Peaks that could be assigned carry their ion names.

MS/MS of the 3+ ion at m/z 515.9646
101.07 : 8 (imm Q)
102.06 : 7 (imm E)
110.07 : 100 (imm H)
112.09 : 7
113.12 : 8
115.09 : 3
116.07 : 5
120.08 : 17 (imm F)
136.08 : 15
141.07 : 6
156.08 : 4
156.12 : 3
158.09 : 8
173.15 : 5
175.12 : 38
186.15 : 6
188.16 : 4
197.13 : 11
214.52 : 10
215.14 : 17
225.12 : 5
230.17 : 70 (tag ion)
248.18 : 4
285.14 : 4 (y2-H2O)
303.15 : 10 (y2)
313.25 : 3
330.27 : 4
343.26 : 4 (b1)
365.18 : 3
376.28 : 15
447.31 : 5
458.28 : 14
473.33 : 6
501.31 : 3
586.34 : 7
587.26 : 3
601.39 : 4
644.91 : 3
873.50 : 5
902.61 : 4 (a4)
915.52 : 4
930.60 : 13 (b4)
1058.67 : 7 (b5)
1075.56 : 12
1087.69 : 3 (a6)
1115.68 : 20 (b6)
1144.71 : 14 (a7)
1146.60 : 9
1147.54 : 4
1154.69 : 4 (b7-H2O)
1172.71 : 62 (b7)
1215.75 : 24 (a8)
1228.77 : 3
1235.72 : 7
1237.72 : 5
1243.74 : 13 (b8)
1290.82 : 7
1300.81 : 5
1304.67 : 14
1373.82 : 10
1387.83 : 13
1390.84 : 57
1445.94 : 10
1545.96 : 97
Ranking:
* [+229.1629]-LK[+229.1629]TEQGGAHF (98%)
Modified residues: a TMT 6/10/11-plex tag on the N-terminus and a TMT 6/10/11-plex tag on K2; Formula: C64[13C]8H114N16[15N]2O19; Monoisotopic mass: 1544.8717 Da; Intensity explained: 44%; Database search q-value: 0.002; Protein match: X-ray repair cross-complementing protein 5 (XRCC5, P13010); Location: 567-576; Taxon: Homo sapiens; Measured neutral mass: 1544.872 Da

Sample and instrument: Material from Homo sapiens was analysed. Sample conditions: strain: iPSC line with NKX2-1 GFP and SFTPC tdTomato reporters; material: iPSC-derived alveolar epithelial type 2 cells; genotype: doxycycline-inducible KRAS G12D in AAVS1; extract: whole proteome; tmt mix: doxycycline vs vehicle. For digestion, trypsin was used. Acquisition was done on Q Exactive HF-X. Peaks come from MaxQuant's processed lists, in which most multiply charged fragments are given as 1+.